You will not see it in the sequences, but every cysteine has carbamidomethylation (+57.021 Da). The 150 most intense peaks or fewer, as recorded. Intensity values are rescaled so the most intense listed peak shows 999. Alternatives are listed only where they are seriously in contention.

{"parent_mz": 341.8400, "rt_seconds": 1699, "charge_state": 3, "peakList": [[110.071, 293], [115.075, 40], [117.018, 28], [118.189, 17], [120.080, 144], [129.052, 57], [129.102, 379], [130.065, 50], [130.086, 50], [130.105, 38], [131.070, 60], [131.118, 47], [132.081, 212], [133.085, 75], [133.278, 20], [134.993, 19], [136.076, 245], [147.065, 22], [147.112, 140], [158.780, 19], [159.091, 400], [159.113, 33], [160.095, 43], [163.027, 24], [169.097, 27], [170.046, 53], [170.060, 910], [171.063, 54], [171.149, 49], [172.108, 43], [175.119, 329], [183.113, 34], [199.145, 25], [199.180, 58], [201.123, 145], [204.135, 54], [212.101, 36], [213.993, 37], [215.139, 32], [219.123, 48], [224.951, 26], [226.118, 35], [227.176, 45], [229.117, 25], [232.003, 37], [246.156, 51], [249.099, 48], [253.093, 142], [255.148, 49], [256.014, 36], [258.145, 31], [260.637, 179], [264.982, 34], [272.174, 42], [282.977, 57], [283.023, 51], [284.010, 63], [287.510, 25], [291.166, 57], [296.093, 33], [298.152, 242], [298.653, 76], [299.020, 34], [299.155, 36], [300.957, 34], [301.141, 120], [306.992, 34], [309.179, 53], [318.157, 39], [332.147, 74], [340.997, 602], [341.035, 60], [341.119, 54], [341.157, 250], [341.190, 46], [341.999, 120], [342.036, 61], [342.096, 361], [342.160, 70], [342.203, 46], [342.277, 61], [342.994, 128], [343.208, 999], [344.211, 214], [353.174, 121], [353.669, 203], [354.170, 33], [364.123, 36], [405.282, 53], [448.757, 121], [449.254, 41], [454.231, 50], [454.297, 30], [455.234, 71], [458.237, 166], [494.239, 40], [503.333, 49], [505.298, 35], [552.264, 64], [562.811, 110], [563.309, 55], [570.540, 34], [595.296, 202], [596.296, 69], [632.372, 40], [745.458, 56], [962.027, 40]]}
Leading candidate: WLQHDPAR with an M+1 precursor
Probability: 55%
Also possible: WLQ[Deamidated]HDPAR (35%)
A deamidated peptide is hard to tell from a heavier isotope of the unmodified one.
Protein: Kelch-like protein 26 (KLHL26, Q53HC5)
Protein's organism: Homo sapiens
Measured neutral mass: 1022.498 Da (M+1 peak)
Fragment matches, taking the likeliest candidate: 110.07 [immonium H]; 159.09 [immonium W]; 160.10 [immonium W isotope]; 172.11 [y3^2]; 175.12 [y1]; 246.16 [y2]; 272.17 [a2]; 298.15 [y5^2]; 298.65 [y5^2 isotope]; 299.16 [y5^2 2nd isotope]; 332.15 [b5-17^2]; 353.17 [y6-18^2]; 353.67 [y6-17^2]; 354.17 [y6-17^2 isotope]; 458.24 [y4]; 494.24 [internal LQHD]; 595.30 [y5]; 596.30 [y5 isotope]

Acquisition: Taxonomy: Homo sapiens. Digestion was done with trypsin. Fragmentation = HCD.